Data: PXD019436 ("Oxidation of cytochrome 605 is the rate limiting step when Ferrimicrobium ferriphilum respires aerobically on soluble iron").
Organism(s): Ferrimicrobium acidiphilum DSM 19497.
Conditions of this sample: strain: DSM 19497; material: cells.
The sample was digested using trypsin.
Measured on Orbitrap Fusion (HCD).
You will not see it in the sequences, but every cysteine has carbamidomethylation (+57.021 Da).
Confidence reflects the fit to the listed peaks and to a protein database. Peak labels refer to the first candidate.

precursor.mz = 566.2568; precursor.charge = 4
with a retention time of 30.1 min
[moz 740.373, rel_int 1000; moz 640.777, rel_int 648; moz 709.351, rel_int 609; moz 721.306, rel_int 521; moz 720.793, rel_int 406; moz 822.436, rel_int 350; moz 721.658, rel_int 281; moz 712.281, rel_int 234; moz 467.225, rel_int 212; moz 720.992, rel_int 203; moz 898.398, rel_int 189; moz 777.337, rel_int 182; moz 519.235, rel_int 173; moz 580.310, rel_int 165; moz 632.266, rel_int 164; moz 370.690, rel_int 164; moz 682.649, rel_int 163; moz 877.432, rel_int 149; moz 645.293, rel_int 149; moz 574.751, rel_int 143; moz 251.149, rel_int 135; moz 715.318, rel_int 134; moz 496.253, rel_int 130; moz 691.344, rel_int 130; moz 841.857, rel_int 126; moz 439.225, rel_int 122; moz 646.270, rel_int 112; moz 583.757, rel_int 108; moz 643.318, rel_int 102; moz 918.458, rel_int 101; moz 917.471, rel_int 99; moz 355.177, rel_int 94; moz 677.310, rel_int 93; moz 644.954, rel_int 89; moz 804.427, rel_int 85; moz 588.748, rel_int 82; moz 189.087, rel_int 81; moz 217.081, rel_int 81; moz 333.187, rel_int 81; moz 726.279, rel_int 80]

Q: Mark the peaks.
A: 333.187 = y3 +TGR, 496.253 = y4 +Y, 643.318 = y5 +F, 740.373 = y6 +P, 370.690 = y6(2+), 877.432 = y7 +H, 519.235 = y8(2+) +C, 583.757 = y9(2+) +E, 640.777 = y10(2+) +N, 720.793 = y11(2+) +C, 777.337 = y12(2+) +L, 841.857 = y13(2+) +E, 898.398 = y14(2+) +I, 644.954 = y15(3+) +H, 682.649 = y16(3+) +L, 720.992 = y17(3+) +D, 217.081 = b2 +TD, 467.225 = b4 +LH, 580.310 = b5 +I, 709.351 = b6 +E, 355.177 = b6(2+), 822.436 = b7 +L, 574.751 = y9-H2O(2+), 632.266 = y10-NH3(2+), 712.281 = y11-NH3(2+), 691.344 = b6-H2O, 804.427 = b7-H2O, 189.087 = a2, 251.149 = int(LH), 645.293 = y15(3+)+i

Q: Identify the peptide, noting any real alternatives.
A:
- TDLHIELCNECHPFYTGR (confidence 99%)

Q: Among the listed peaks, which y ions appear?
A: y3, y4, y5, y6, y7, y8, y9, y10, y11, y12, y13, y14, y15, y16 and y17.

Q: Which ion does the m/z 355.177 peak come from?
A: At m/z 355.177 the ion is b6(2+), which denotes the first 6 residues (TDLHIE), charge 2+.